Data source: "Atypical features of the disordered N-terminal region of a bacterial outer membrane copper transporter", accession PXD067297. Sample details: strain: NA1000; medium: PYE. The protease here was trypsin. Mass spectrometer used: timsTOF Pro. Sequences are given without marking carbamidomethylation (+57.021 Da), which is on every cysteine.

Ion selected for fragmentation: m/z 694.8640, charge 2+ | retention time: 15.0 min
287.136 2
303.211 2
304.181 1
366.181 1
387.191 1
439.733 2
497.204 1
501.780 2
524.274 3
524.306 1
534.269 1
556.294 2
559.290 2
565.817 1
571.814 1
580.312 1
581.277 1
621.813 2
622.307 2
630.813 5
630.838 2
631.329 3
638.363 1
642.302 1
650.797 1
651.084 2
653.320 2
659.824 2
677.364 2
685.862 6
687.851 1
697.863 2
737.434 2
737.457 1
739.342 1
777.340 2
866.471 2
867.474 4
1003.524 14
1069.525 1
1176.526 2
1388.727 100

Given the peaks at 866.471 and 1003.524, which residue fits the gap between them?
The spacing comes out at 137.053. That corresponds to histidine (H), residue mass 137.059.

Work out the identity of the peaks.
b4	287.14
y2	303.21
y10^2	580.31
b12^2	621.81
y11^2	630.84
p-18^2	685.86
y6	737.43
b8	739.34
y7	866.47
y8	1003.52
p	1388.73

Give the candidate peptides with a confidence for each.
- AGTGVHESFTVRK: firm

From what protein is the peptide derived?
Large ribosomal subunit protein bL19 (rplS, P58167), residues 57 to 69.